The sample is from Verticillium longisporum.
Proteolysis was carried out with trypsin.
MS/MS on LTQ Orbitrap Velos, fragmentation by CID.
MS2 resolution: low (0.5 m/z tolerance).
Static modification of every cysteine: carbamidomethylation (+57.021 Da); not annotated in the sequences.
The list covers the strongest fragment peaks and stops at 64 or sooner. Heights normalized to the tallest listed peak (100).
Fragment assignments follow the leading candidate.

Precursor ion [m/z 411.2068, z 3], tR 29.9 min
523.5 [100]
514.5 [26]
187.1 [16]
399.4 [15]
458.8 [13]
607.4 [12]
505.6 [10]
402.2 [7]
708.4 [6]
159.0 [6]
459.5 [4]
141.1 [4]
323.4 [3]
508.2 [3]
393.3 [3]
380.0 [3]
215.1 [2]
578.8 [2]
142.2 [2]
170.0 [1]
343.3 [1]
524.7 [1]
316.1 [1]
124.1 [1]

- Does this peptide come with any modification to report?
  No modifications to list.

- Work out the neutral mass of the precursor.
  The value is 1230.599 Da, the product of (m/z − 1.00728) and 3.

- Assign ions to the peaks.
  y4 at 508.2; y5²⁺ +H at 323.4; y6²⁺ +L at 380.0; y8²⁺ +TG at 458.8; y9²⁺ +E at 523.5; b2 +GE at 187.1; b3 +E at 316.1; y7-H2O²⁺ at 399.4; y9-H2O²⁺ at 514.5; y10-H2O²⁺ at 578.8

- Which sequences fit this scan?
  #1 GEETGLHVFSR (confident, 99%)